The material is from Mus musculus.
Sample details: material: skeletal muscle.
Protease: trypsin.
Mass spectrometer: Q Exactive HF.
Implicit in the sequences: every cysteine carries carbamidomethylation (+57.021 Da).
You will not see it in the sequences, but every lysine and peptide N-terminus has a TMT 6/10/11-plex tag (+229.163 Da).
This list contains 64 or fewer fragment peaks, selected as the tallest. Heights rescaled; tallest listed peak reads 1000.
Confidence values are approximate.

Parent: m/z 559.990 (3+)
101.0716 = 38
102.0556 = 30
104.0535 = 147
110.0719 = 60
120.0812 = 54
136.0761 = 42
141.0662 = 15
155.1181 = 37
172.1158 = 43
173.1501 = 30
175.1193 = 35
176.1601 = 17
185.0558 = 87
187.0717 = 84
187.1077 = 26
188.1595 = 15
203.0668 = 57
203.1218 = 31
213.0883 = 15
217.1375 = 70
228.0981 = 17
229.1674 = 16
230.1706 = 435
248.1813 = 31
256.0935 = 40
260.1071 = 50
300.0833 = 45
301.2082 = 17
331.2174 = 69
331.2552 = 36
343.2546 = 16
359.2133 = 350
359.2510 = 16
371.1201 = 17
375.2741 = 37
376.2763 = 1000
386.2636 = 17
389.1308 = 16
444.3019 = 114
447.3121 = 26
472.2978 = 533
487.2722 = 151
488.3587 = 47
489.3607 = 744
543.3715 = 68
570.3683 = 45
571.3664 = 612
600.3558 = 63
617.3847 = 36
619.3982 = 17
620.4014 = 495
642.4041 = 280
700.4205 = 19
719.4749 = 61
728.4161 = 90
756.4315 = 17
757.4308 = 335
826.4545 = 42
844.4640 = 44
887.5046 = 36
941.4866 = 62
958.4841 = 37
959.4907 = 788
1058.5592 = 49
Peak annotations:
102.0556 E immonium
104.0535 M immonium
185.0558 int(DS-H2O)
187.0717 int(AD)
203.0668 int(DS)
230.1706 cleaved tag
331.2174 a_1
359.2133 b_1
359.2510 y_1-NH3
376.2763 y_1
389.1308 int(ADSD)
444.3019 a_2
472.2978 b_2
489.3607 y_2
543.3715 a_3
571.3664 b_3
620.4014 y_3
642.4041 b_4
719.4749 y_4
757.4308 b_5
826.4545 b_6-H2O
844.4640 b_6
941.4866 b_7-H2O
959.4907 b_7
1058.5592 b_8
Best candidate: EIVADSDVMLK
Posterior probability: 99%
Chemical formula: C68[13C]8H130N14[15N]2O23S | Calculated mass: 1676.9425 Da | Matched intensity: 82%